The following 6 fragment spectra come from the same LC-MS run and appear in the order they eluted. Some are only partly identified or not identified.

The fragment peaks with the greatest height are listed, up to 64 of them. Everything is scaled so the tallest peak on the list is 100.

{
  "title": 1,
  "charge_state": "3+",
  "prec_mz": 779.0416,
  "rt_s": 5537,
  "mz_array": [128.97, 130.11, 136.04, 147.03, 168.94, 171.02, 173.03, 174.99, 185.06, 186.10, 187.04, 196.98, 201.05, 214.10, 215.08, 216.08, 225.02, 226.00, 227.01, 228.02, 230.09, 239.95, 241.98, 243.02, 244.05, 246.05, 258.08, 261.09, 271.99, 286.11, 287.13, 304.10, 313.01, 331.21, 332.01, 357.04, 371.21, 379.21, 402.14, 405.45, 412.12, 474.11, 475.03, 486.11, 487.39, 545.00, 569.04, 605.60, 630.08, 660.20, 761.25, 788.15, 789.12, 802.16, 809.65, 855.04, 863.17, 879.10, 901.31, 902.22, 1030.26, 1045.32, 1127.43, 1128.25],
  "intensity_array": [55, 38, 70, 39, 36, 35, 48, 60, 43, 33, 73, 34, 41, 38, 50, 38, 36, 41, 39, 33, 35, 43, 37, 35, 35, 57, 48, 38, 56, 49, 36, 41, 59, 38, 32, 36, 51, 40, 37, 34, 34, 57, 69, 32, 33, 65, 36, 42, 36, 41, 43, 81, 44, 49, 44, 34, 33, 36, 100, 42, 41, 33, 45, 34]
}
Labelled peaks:
  174.99 y(1) +R
  304.10 y(2) +E
  660.20 y(5) +DLQ
  788.15 y(6) +Q
  901.31 y(7) +L
  1030.26 y(8) +E
  128.97 b(2) +GA
  863.17 b(8)
  136.04 imm Y
  789.12 y(6)+i
  902.22 y(7)+i
Proposed sequence: GAGM[Oxidation]TEHYVTQLELQDLQER picked at isotope +1
Confidence: firm
PTMs: oxidation on M4
Calculated monoisotopic mass: 2333.0958 Da
Share of listed intensity explained: 22%
Backbone bonds with an ion: 8 of 19
From protein: Nesprin-1 (SYNE1, Q8NF91)
Residues the ladder does not order: G1-A2, G3-Y8, V9-L12, D16-Q18

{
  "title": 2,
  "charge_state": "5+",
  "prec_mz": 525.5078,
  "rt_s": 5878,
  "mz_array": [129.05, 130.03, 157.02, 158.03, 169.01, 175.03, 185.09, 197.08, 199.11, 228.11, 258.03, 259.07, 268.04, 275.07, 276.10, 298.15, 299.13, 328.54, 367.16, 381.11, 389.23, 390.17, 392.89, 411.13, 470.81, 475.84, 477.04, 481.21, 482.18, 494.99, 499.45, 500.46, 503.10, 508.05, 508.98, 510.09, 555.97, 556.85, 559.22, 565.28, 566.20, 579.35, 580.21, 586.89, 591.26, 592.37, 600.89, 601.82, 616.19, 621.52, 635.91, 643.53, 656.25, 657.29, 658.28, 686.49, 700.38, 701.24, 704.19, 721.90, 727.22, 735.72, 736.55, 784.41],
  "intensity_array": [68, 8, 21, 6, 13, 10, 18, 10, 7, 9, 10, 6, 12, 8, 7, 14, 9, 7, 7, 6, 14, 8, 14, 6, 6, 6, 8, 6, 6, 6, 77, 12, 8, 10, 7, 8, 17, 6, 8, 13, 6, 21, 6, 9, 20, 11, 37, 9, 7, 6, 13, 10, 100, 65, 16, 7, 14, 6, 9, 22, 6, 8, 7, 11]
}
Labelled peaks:
  175.03 y(1) +R
  389.23 y(3) +LT
  559.22 y(5) +AV
  784.41 y(7) +KP
  392.89 y(7)^2
  470.81 y(9)^2 +GV
  499.45 y(10)^2 +G
  591.26 y(12)^2 +AL
  635.91 y(19)^3
  185.09 b(2) +AL
  298.15 b(3) +L
  411.13 b(4) +L
  600.89 b(11)^2
  721.90 b(13)^2 +LE
  565.28 b(5)-NH3
  157.02 y(1)-H2O or a(2)
  656.25 y(6) or y(13)^2
  566.20 b(5)-NH3+i
Proposed sequence: ALLLK[Carbamyl]HSHAGELEALGGVKPAVLTR
Confidence: fair

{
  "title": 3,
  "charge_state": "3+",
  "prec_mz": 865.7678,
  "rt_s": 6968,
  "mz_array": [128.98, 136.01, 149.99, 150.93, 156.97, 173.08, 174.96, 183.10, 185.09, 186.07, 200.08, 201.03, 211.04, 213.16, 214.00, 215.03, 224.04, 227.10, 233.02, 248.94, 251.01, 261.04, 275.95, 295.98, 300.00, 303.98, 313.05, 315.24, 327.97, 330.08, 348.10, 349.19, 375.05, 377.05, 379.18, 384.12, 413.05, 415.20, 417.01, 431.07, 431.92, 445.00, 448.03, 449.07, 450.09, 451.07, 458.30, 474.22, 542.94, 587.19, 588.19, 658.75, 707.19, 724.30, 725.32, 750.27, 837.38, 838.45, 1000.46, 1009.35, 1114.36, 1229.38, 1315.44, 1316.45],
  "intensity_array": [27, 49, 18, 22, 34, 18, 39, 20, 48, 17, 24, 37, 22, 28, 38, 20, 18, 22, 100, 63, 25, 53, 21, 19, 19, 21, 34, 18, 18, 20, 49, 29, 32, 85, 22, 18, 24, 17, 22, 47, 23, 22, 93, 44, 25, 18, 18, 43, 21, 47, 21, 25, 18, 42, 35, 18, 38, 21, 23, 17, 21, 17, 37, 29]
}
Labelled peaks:
  174.96 y(1) +R
  474.22 y(4) +SVL
  587.19 y(5) +L
  724.30 y(6) +H
  837.38 y(7) +L
  1000.46 y(8) +Y
  1114.36 y(9) +N
  1229.38 y(10) +N[Deamidated]
  658.75 y(11)^2 +S
  248.94 b(2) +TM[Oxidation]
  377.05 b(3) +Q
  448.03 b(4) +A
  1009.35 b(9)
  156.97 y(1)-H2O
  136.01 imm Y
  588.19 y(5)+i
  838.45 y(7)+i
Proposed sequence: TM[Oxidation]QALPYSTVGNSN[Deamidated]NYLHLSVLR
Confidence: speculative
Lower-ranked matches: TM[Oxidation]QALPYSTVGN[Deamidated]SNNYLHLSVLR [speculative]; TM[Oxidation]QALPYSTVGNSNN[Deamidated]YLHLSVLR [speculative]
These differ only in where the modification sits.

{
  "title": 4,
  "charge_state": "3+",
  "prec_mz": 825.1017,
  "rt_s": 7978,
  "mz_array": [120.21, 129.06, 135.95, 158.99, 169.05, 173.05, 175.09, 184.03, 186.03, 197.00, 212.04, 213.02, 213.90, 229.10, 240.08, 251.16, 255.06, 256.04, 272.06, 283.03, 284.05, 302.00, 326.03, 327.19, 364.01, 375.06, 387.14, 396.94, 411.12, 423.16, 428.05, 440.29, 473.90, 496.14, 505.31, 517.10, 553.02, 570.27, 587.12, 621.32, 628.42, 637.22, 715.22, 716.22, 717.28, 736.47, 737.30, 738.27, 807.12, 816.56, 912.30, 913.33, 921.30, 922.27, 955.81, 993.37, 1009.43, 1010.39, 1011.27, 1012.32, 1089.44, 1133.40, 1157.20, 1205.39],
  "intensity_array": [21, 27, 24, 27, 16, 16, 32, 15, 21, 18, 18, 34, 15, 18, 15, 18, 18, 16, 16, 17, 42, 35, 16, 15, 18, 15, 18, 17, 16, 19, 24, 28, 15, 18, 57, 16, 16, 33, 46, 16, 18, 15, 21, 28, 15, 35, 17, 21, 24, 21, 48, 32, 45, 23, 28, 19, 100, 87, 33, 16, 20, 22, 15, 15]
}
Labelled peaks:
  175.09 y(1) +R
  272.06 y(2) +P
  440.29 y(4) +PA
  587.12 y(5) +F
  716.22 y(6) +E
  912.30 y(8) +PV
  1009.43 y(9) +P
  505.31 y(9)^2
  251.16 b(2) +LH
  364.01 b(3) +L
  621.32 b(6) +SGI
  736.47 b(7) +D
  807.12 b(8) +A
  921.30 b(9) +N
  1133.40 b(11) +PN[Deamidated]
  326.03 y(3)-NH3
  255.06 y(2)-NH3 or b(5)^2
  423.16 y(4)-NH3 or a(4)
  717.28 y(6)+i
  737.30 b(7)+i
  913.33 y(8)+i
  922.27 b(9)+i
Proposed sequence: LHLSGIDANPN[Deamidated]ALFPPVEFPAPR
Confidence: fair
Lower-ranked matches: LHLSGIDAN[Deamidated]PNALFPPVEFPAPR [speculative]
These differ only in where the modification sits.
From protein: Fatty acid synthase (FASN, P49327)

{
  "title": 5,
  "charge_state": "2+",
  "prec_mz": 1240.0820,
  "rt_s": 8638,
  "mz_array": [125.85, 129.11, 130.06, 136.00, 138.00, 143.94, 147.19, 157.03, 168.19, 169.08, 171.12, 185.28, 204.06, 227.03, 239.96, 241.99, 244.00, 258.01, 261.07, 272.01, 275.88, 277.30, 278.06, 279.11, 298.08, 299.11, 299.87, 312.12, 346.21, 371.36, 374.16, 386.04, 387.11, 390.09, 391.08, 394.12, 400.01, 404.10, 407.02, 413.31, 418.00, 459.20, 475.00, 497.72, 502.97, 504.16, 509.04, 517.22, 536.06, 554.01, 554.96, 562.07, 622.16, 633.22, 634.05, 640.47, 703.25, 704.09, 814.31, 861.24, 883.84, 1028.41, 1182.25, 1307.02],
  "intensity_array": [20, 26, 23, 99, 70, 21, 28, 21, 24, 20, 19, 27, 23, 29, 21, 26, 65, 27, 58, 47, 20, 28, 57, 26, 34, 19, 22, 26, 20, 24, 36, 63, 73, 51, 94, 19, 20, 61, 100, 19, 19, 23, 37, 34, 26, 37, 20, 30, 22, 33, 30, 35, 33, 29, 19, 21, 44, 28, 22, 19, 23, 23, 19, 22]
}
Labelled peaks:
  404.10 y(3) +QEK
  517.22 y(4) +I
  703.25 y(5) +W
  633.22 y(10)^2
  278.06 b(2) +YN
  407.02 b(3) +E
  554.01 b(4) +F
  258.01 y(2)-H2O
  387.11 y(3)-NH3
  261.07 b(2)-NH3
  390.09 b(3)-NH3
  536.06 b(4)-H2O
  814.31 y(6)-H2O or y(13)^2
Proposed sequence: YNEFLLAYEAGDM[Oxidation]LEWIQEK picked at isotope +1
Confidence: firm
PTMs: oxidation on M13
Calculated monoisotopic mass: 2477.1461 Da
Share of listed intensity explained: 28%
Backbone bonds with an ion: 7 of 19
From protein: Spectrin alpha chain, erythrocytic 1 (SPTA1, P02549)
Residues the ladder does not order: Y1-N2, L5-A10, G11-E15, Q18-K20

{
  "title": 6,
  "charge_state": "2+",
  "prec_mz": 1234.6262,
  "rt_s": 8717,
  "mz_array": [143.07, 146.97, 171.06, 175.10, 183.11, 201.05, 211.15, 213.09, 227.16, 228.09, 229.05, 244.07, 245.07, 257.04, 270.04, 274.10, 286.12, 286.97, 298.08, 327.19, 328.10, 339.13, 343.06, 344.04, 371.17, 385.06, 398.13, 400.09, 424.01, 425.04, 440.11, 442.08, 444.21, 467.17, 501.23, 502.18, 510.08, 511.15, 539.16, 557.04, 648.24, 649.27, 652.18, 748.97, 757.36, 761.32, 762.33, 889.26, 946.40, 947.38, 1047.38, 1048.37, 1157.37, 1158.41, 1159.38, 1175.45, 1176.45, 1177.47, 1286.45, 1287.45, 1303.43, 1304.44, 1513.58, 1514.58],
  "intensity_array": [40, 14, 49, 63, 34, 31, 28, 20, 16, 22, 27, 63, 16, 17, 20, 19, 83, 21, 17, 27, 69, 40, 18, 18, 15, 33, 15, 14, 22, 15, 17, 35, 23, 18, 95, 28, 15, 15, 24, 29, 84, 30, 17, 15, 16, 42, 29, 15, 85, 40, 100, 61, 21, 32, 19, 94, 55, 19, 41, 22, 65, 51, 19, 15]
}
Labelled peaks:
  175.10 y(1) +R
  274.10 y(2) +V
  444.21 y(4) +GL
  501.23 y(5) +G
  648.24 y(6) +F
  761.32 y(7) +L
  889.26 y(8) +Q
  946.40 y(9) +G
  1047.38 y(10) +T
  1175.45 y(11) +Q
  1303.43 y(12) +Q
  652.18 y(12)^2
  1513.58 y(14) +PL
  757.36 y(14)^2
  171.06 b(2) +GL
  286.12 b(3) +D
  257.04 y(2)-NH3
  1157.37 y(11)-H2O
  143.07 a(2)
  371.17 a(4)
  502.18 y(5)+i
  649.27 y(6)+i
  947.38 y(9)+i
  1048.37 y(10)+i
  1176.45 y(11)+i
  1304.44 y(12)+i
  1514.58 y(14)+i
Proposed sequence: GLDLN[Deamidated]GGPDDPLQQTGQLFGGLVR
Confidence: tentative

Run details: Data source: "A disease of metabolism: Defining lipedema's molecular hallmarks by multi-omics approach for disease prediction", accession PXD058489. The sample is from Homo sapiens. Conditions of this sample: run type: fraction series; material: subcutaneous adipose tissue; fraction: gel slice 1. enzyme=trypsin. MS/MS acquired on Orbitrap Fusion Lumos. Fragments were measured at unit resolution, so match them within 0.5 m/z.